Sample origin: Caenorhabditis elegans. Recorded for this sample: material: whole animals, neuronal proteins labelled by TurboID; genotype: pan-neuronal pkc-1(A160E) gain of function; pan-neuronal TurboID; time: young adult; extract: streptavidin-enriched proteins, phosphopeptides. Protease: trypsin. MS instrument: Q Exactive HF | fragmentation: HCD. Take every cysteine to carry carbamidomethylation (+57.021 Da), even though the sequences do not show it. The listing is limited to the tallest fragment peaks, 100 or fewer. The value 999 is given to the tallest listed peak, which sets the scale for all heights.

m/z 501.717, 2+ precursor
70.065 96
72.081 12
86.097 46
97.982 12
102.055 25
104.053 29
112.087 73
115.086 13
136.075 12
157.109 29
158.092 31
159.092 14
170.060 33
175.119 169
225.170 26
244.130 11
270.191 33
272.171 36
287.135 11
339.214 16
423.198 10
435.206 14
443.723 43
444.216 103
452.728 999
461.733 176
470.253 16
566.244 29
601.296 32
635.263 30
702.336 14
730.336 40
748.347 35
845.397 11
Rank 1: RLS[Phospho]MMER
Confidence: firm, 99%
PTMs: phosphorylation on S3; Formula: C36H68N13O14PS2; Monoisotopic mass: 1001.4188 Da; Backbone bonds with an ion: 4 of 6; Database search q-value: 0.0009; Taxon: Caenorhabditis elegans; Measured neutral mass: 1001.419 Da; Order not fixed by the main ion series: R1-L2, M5-E6
Peak assignments:
86.097  L/I immonium
102.055  E immonium
104.053  M immonium
112.087  R-NH3 immonium
157.109  y1-H2O
158.092  y1-NH3
175.119  y1
270.191  b2
287.135  y2-NH3
339.214  b3-H3PO4
435.206  y3
452.728  parent-H3PO4^2
470.253  b4-H3PO4
566.244  y4
601.296  b5-H3PO4
635.263  y5-H3PO4
730.336  b6-H3PO4
748.347  y6-H3PO4